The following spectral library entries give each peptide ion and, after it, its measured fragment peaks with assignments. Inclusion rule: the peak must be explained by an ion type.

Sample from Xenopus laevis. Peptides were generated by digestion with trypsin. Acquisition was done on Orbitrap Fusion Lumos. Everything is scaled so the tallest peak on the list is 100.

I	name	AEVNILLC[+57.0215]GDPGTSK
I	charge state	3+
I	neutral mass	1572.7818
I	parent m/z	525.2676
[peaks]
102.055:11 [imm(E)]
129.103:8 [y(1)-H2O+]
133.043:36 [imm(C(cam))]
173.092:27 [a(2)+]
201.087:33 [b(2)+]
234.146:15 [y(2)+]
327.202:11 [int VNI]
414.199:12 [b(4)+]
489.267:100 [y(5)+]
527.283:13 [b(5)+]
661.312:15 [y(7)+]
821.349:20 [y(8)+]
$$$$
Chance of being right: 0.99

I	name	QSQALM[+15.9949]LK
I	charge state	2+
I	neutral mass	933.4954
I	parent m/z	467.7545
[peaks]
101.071:100 [a(1)+]
129.102:69 [y(1)-H2O+]
130.087:24 [y(1)-NH3+]
147.113:77 [y(1)+]
188.102:36 [a(2)+]
198.087:42 [b(2)-H2O+]
199.072:44 [b(2)-NH3+]
216.098:41 [b(2)+]
260.197:34 [y(2)+]
327.131:54 [b(3)-NH3+]
343.234:20 [y(3)-CH4SO+]
398.167:18 [b(4)-NH3+]
407.232:38 [y(3)+]
520.318:27 [y(4)+]
591.351:22 [y(5)+]
719.415:17 [y(6)+]
$$$$
Chance of being right: 0.99

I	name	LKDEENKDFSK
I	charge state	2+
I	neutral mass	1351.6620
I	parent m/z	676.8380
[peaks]
101.107:1 [imm(K)]
129.102:100 [y(1)-H2O+]
130.086:4 [y(1)-NH3+]
147.113:10 [y(1)+]
216.134:3 [y(2)-H2O+]
225.159:3 [b(2)-NH3+]
234.145:12 [y(2)+]
242.186:11 [b(2)+]
357.213:5 [b(3)+]
381.214:10 [y(3)+]
496.238:4 [y(4)+]
738.381:3 [y(6)+]
1111.488:9 [y(9)+]
$$$$
Chance of being right: 0.99